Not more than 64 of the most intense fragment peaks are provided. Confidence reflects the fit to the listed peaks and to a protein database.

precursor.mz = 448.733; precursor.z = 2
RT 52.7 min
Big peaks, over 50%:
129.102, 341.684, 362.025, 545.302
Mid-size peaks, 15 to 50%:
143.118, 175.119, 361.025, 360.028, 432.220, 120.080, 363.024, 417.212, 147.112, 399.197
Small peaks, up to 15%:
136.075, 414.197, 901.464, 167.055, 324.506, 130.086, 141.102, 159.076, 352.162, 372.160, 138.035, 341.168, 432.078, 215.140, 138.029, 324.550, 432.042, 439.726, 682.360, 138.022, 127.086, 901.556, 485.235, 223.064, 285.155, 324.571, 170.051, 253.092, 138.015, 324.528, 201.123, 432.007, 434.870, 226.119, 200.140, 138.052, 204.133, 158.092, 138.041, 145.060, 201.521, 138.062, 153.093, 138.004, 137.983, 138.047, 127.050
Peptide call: VDHLQER (prob. 0.98)
Calculated monoisotopic mass: 895.4512 Da
Share of listed intensity explained: 24%
Measured neutral mass: 895.451 Da
Specificity: one end was not made by the enzyme
Residues whose order the peaks leave open: Q5-E6
Peak annotations:
ion	m/z
y5(2+)	341.684
y4	545.302
y1	175.119
y3	432.220
y6(2+)	399.197
b3	352.162
precursor-H2O(2+)	439.726
y5	682.360
y1-NH3	158.092

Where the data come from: Organism of origin: Triticum aestivum. Leaf TCA/acetone protein extraction, reduction, MMTS alkylation, trypsin digestion, C18 stage-tip cleanup, iTRAQ labelling, LC-MS/MS on Orbitrap Fusion. Proteolysis was carried out with trypsin. What were the spectra measured on? Orbitrap Fusion.